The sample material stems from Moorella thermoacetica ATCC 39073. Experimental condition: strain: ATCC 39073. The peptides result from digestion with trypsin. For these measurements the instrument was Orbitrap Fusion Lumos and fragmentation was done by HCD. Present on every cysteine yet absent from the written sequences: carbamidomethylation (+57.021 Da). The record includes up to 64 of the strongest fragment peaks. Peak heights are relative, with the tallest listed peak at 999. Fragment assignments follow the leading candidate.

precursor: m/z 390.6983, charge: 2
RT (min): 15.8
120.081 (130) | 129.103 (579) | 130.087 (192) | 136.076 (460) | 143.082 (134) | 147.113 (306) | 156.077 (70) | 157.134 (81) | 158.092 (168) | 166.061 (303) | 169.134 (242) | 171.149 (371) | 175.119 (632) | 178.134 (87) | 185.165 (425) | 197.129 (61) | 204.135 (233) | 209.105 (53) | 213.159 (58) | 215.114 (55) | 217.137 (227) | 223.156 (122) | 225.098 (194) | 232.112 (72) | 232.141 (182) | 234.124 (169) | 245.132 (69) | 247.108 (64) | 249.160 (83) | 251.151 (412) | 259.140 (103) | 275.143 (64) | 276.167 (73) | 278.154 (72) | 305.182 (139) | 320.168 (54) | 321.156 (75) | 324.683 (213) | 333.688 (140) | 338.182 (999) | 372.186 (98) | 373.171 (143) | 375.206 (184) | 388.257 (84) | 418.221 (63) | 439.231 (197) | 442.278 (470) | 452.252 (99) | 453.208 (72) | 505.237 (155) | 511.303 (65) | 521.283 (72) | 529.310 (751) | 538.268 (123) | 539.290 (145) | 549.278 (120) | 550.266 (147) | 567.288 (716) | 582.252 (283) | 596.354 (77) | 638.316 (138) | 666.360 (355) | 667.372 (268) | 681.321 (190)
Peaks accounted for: 120.081 = imm F, 129.103 = y1-H2O+, 130.087 = y1-NH3+, 143.082 = b2+, 147.113 = y1+, 204.135 = y2+, 305.182 = y3+, 452.252 = y4+, 638.316 = y6+
Putative peptide: AAADFTGK
ID confidence: 90%
Also possible: none found
Modified residues: none; Formula: C34H53N9O12; Theoretical neutral mass: 779.3814 Da; Mass error: +0.9 ppm; Backbone bonds with an ion: 5 of 7; Specificity: one end was not made by the enzyme; Order not shown by the fragments: A3-D4